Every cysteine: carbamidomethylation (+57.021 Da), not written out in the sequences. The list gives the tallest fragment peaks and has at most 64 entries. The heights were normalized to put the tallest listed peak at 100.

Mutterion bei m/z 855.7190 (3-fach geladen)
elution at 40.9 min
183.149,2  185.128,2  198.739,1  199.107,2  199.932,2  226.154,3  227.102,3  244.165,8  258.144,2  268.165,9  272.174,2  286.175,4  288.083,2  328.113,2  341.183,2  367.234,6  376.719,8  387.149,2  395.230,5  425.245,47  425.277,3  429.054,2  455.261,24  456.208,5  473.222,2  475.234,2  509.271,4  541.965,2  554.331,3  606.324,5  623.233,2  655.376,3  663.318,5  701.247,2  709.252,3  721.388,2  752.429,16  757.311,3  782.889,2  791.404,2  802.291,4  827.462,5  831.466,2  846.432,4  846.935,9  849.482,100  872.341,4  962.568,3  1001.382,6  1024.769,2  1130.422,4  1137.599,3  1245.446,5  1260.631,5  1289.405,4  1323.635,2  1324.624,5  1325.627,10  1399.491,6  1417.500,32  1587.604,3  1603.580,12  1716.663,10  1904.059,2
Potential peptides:
* KPDDWDDEEDGDWIPPTVPNPK (prob. 99%)
Modifications: none | Chemical formula: C114H161N27O41 | Precursor error: +0.3 ppm | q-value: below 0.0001 | Taxon: Chaetomium thermophilum | Order taken from the database: K1-P2, W5-D6, G11-D12, P19-N20, P21-K22
Assignments: y2 = 244.165, y4 = 455.261, y5 = 554.331, y6 = 655.376, y7 = 752.429, y7++ = 376.719, y8 = 849.482, y8++ = 425.245, y9 = 962.568, y14++ = 782.889, b2 = 226.154, b3 = 341.183, b4 = 456.208, b6 = 757.311, b7 = 872.341, b8 = 1001.382, b9 = 1130.422, b10 = 1245.446, b10++ = 623.233, b12 = 1417.500, b12++ = 709.252, b13 = 1603.580, b13++ = 802.291, b14 = 1716.663, y8-H2O = 831.466, b12-H2O = 1399.491, int(PT) = 199.107, int(DGD) = 288.083, int(PDD) = 328.113, int(PPTV) = 395.230, int(PTVPN) = 509.271, int(PPTVPN) = 606.324

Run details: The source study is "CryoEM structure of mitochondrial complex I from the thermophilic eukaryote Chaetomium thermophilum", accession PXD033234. Sample species: Thermochaetoides thermophila. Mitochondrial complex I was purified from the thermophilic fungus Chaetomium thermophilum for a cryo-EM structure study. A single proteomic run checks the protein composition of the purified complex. Conditions of this sample: material: purified mitochondrial complex I. Enzyme: trypsin. MS instrument: Orbitrap Fusion Lumos | fragmentation: HCD.